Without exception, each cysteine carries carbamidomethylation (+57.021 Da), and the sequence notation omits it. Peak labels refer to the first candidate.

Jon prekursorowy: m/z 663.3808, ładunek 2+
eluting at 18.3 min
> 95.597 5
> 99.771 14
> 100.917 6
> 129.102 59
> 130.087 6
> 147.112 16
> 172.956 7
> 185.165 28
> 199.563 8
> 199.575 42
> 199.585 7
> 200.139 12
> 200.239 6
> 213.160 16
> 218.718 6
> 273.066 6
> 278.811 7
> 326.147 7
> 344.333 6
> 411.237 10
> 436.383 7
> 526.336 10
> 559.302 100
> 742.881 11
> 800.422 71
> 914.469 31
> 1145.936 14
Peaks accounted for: 800.422 (y8); 129.102 (y1-H2O); 914.469 (y9); 185.165 (a2); 147.112 (y1); 213.160 (b2); 411.237 (AKNP internal); 526.336 (b5); 326.147 (NPN internal); 130.087 (y1-NH3)
Assignment: IVAKNPNNASAVK, high
Modifications: none; Theoretical neutral mass: 1324.7463 Da; Mass error: +0.6 ppm; Backbone bonds with an ion: 4 of 12; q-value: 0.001; Neutral mass: 1324.747 Da

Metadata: The sample comes from Schistosoma mansoni. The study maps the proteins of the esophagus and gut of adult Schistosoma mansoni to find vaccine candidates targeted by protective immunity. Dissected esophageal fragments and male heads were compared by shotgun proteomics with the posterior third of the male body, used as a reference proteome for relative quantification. The sample: material: esophageal fragment; time: adult, 45 days after mouse infection. Peptides were produced with trypsin as the protease.